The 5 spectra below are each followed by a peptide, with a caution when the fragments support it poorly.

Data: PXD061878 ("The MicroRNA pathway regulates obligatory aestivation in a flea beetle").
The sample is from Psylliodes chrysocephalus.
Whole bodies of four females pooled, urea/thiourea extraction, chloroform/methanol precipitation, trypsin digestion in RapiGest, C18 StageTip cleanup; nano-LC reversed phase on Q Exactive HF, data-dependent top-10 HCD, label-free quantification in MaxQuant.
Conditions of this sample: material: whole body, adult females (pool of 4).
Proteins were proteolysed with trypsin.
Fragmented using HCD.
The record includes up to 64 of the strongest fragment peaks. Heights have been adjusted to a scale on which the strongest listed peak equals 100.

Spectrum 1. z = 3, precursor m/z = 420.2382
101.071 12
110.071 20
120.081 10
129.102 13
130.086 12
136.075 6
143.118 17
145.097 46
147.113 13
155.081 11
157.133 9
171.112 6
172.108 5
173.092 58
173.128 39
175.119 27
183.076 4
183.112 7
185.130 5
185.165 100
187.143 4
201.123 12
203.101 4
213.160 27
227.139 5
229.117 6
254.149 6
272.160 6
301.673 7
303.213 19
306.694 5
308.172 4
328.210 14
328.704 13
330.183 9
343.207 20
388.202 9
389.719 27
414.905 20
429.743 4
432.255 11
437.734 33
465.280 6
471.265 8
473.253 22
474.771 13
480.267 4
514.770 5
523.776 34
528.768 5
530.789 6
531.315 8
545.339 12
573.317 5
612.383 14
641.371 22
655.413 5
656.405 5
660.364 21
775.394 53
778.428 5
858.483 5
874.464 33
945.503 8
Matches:
- LVTAVN(deam)DIEKR, 0.99
Molecular formula: C54H95N15O19 | Mass error: -0.1 ppm | Share of listed intensity explained: 64%
Identified fragments: int(AV-CO) at 143.118, int(TA-CO) at 145.097, int(TA-H2O) at 155.081, int(AV) at 171.112, int(TA) at 173.092, int(VT-CO) at 173.128, y1 at 175.119, int(VT-H2O) at 183.112, a2 at 185.165, int(VT) at 201.123, b2 at 213.160, int(DI) at 229.117, int(VTA-H2O) at 254.149, int(VTA) at 272.160, y2 at 303.213, y6^2 at 388.202, y3 at 432.255, y7^2 at 437.734, y8^2 at 473.253, y9-H2O^2 at 514.770, y9^2 at 523.776, y4 at 545.339, y10^2 at 573.317, y5 at 660.364, y6 at 775.394, y7 at 874.464, y8 at 945.503

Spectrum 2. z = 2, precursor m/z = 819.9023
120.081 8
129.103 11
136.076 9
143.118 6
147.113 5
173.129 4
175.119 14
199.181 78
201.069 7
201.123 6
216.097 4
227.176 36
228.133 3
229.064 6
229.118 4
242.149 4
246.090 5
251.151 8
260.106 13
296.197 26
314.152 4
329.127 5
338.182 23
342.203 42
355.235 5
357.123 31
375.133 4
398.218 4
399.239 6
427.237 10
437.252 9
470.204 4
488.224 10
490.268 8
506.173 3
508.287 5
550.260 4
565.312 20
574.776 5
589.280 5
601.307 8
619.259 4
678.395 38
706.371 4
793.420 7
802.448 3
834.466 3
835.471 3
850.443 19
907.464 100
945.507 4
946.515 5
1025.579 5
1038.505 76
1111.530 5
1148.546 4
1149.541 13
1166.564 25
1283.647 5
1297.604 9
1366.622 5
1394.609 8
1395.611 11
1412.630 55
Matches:
- IIS(fo)MQMGGDLGAVYR, 0.90
Molecular formula: C70H115N19O22S2 | Mass error: -0.3 ppm | Share of listed intensity explained: 78%
Identified fragments: Imm-Y at 136.076, y1 at 175.119, a2 at 199.181, int(IS(fo)-CO) at 201.123, b2 at 227.176, int(GAV) at 228.133, int(IS(fo)) at 229.118, int(LGA) at 242.149, int(MGG) at 246.090, int(MQ) at 260.106, y2 at 338.182, b3 at 342.203, int(S(fo)MQ-H2O) at 357.123, int(S(fo)MQ) at 375.133, y3 at 437.252, int(S(fo)MQM) at 506.173, y4 at 508.287, y5 at 565.312, y11-H2O^2 at 574.776, b5 at 601.307, y6 at 678.395, y7 at 793.420, y8 at 850.443, y9 at 907.464, y10 at 1038.505, y11-H2O at 1148.546, y11-NH3 at 1149.541, y11 at 1166.564, y12 at 1297.604, y13-H2O at 1394.609, y13-NH3 at 1395.611, y13 at 1412.630

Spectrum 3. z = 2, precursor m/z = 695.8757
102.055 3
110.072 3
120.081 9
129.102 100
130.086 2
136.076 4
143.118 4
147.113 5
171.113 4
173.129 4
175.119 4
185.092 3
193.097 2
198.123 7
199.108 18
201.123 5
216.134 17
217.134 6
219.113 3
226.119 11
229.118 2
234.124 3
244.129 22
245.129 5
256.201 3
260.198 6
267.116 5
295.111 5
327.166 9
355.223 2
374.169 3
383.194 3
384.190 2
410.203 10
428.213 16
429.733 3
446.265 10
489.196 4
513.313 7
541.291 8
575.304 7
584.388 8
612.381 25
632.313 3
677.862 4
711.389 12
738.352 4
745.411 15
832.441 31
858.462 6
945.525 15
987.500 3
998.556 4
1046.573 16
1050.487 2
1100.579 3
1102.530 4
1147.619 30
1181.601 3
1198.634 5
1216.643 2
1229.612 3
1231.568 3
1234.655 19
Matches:
- (cam)-VSTTLSGLEGELK, 0.80
- none of these, 0.20
Identified fragments: Imm-E at 102.055, a1 at 129.102, y1-NH3 at 130.086, int(GL-CO) at 143.118, y1 at 147.113, int(GL) at 171.113, int(LS-CO) at 173.129, int(LS) at 201.123, a2 at 216.134, b2-H2O at 226.119, b2 at 244.129, y2 at 260.198, b3-H2O at 327.166, b4-H2O at 428.213, y4 at 446.265, y5 at 575.304, y7 at 745.411, y8 at 832.441, y9 at 945.525, y10 at 1046.573, y11 at 1147.619, y12-H2O at 1216.643, y12 at 1234.655

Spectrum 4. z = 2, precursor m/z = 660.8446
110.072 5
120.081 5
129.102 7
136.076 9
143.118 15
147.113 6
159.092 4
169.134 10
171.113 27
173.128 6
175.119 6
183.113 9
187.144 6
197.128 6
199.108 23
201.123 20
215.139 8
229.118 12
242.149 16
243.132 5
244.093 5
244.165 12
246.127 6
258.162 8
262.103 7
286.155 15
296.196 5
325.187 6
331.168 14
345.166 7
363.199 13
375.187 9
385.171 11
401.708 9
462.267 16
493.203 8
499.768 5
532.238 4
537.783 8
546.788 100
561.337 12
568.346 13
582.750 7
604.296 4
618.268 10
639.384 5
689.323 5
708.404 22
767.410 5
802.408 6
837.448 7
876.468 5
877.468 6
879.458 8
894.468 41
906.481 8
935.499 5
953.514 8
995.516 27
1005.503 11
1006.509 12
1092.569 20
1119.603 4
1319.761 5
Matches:
- LDPTGEFVVSTR, 0.99
Molecular formula: C58H93N15O20 | Mass error: +1.9 ppm | Share of listed intensity explained: 52%
Identified fragments: Imm-F at 120.081, int(PT-CO) at 171.113, y1 at 175.119, int(PT) at 199.108, a2 at 201.123, b2 at 229.118, y3 at 363.199, int(PTGE) at 385.171, y4 at 462.267, int(PTGEF) at 532.238, y10-H2O^2 at 537.783, y10^2 at 546.788, y5 at 561.337, y11^2 at 604.296, y6 at 708.404, y7 at 837.448, y8 at 894.468, y9 at 995.516, y10 at 1092.569

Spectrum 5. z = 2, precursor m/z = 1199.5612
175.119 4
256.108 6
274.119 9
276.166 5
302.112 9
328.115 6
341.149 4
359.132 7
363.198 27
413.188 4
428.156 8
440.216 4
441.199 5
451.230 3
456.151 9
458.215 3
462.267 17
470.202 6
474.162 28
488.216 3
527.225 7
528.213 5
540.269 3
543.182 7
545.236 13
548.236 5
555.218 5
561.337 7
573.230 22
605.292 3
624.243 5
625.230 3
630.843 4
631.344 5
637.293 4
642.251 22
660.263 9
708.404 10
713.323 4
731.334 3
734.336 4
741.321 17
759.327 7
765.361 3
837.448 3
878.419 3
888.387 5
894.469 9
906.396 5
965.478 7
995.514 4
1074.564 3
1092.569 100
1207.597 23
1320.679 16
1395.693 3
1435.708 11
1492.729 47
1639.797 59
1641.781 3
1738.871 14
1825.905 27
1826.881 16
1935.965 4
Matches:
- N(deam)WGDVSVFGDLDPTGEFVVSTR, 0.99
Molecular formula: C107H156N26O37 | Mass error: -1.9 ppm | Share of listed intensity explained: 79%
Identified fragments: y1 at 175.119, a2 at 274.119, y2 at 276.166, b2 at 302.112, b3 at 359.132, y3 at 363.198, int(DLDP) at 441.199, b4-H2O at 456.151, y4 at 462.267, b4 at 474.162, a5 at 545.236, b5-H2O at 555.218, y5 at 561.337, b5 at 573.230, b6-H2O at 642.251, b6 at 660.263, y6 at 708.404, a7 at 731.334, b7-H2O at 741.321, b7 at 759.327, y7 at 837.448, b8-H2O at 888.387, y8 at 894.469, b8 at 906.396, y9 at 995.514, y10-H2O at 1074.564, y10 at 1092.569, y11 at 1207.597, y12 at 1320.679, y13 at 1435.708, y14 at 1492.729, y15 at 1639.797, y16 at 1738.871, y17 at 1825.905